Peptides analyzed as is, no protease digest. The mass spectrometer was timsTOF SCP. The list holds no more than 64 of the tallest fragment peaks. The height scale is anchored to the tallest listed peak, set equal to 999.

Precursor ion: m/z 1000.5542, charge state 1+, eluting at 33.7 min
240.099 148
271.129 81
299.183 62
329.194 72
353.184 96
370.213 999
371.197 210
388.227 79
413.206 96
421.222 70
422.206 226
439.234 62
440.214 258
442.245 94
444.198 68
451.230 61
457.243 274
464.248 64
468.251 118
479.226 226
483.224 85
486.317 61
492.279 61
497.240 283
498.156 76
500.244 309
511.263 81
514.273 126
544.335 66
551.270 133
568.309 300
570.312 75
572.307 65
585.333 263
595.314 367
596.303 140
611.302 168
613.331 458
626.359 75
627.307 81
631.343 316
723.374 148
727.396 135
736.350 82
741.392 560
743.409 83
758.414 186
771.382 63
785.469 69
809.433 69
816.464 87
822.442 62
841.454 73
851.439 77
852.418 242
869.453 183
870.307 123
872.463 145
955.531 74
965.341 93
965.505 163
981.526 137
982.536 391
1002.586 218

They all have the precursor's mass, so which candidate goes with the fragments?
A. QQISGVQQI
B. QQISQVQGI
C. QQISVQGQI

The peptide is QQISGVQQI (A). b and y ions matched in the spectrum: 8 for A, 5 for B and 6 for C.

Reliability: 0.99
Fragment matches: 370.21 -> b3 | 388.23 -> y3 | 439.23 -> b4-H2O | 440.21 -> b4-NH3 | 457.24 -> b4 | 497.24 -> b5-NH3 | 514.27 -> b5 | 585.33 -> a6 | 595.31 -> b6-H2O | 596.30 -> b6-NH3 | 613.33 -> b6 | 631.34 -> y6 | 723.37 -> b7-H2O | 727.40 -> y7-NH3 | 741.39 -> b7 | 841.45 -> a8 | 851.44 -> b8-H2O | 852.42 -> b8-NH3 | 869.45 -> b8 | 982.54 -> parent-H2O